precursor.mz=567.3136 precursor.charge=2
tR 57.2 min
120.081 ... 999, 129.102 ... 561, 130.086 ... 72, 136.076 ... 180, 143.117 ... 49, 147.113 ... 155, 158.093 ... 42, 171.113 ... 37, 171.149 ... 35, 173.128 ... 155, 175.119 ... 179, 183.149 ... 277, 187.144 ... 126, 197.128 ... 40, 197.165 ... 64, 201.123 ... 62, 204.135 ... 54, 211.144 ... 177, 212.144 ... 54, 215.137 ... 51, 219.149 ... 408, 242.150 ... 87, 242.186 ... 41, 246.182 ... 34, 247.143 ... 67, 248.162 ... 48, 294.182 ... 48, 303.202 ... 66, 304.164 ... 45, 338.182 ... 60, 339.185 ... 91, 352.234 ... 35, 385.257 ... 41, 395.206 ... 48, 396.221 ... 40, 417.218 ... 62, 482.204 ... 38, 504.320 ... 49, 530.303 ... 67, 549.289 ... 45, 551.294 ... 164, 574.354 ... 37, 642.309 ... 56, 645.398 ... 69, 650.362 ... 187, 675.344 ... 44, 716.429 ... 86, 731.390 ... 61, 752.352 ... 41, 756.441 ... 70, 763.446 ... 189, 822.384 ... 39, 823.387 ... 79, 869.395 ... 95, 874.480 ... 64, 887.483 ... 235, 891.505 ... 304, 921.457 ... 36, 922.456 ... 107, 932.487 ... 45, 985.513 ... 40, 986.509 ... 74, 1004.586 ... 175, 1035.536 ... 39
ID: FVGVEEQVVK
Match probability: 0.98
Calculated mass: 1132.6128 Da
Error: -0.2 ppm
Explained intensity: 37%
Precursor neutral mass: 1132.613 Da
Annotated peaks:
120.081 ... 999 (imm(F)), 129.102 ... 561 (y_1-H2O), 130.086 ... 72 (y_1-NH3), 136.076 ... 180 (?), 143.117 ... 49 (?), 147.113 ... 155 (y_1), 158.093 ... 42 (?), 171.113 ... 37 (?), 171.149 ... 35 (?), 173.128 ... 155 (?), 175.119 ... 179 (?), 183.149 ... 277 (?), 187.144 ... 126 (?), 197.128 ... 40 (?), 197.165 ... 64 (?), 201.123 ... 62 (?), 204.135 ... 54 (?), 211.144 ... 177 (?), 212.144 ... 54 (?), 215.137 ... 51 (?), 219.149 ... 408 (a_2), 242.150 ... 87 (?), 242.186 ... 41 (?), 246.182 ... 34 (y_2), 247.143 ... 67 (b_2), 248.162 ... 48 (?), 294.182 ... 48 (?), 303.202 ... 66 (?), 304.164 ... 45 (b_3), 338.182 ... 60 (?), 339.185 ... 91 (?), 352.234 ... 35 (?), 385.257 ... 41 (?), 395.206 ... 48 (?), 396.221 ... 40 (?), 417.218 ... 62 (?), 482.204 ... 38 (?), 504.320 ... 49 (?), 530.303 ... 67 (?), 549.289 ... 45 (?), 551.294 ... 164 (?), 574.354 ... 37 (?), 642.309 ... 56 (?), 645.398 ... 69 (?), 650.362 ... 187 (?), 675.344 ... 44 (?), 716.429 ... 86 (?), 731.390 ... 61 (y_6), 752.352 ... 41 (?), 756.441 ... 70 (?), 763.446 ... 189 (?), 822.384 ... 39 (?), 823.387 ... 79 (?), 869.395 ... 95 (?), 874.480 ... 64 (?), 887.483 ... 235 (y_8), 891.505 ... 304 (?), 921.457 ... 36 (?), 922.456 ... 107 (?), 932.487 ... 45 (?), 985.513 ... 40 (?), 986.509 ... 74 (?), 1004.586 ... 175 (?), 1035.536 ... 39 (?)

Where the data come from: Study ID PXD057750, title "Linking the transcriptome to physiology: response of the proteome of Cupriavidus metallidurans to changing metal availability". The sample derives from Cupriavidus metallidurans CH34. Experimental condition: medium: Tris-buffered mineral salt medium with sodium gluconate. Proteolysis was carried out with trypsin. Precursors were fragmented using HCD; instrument: Orbitrap Exploris 480.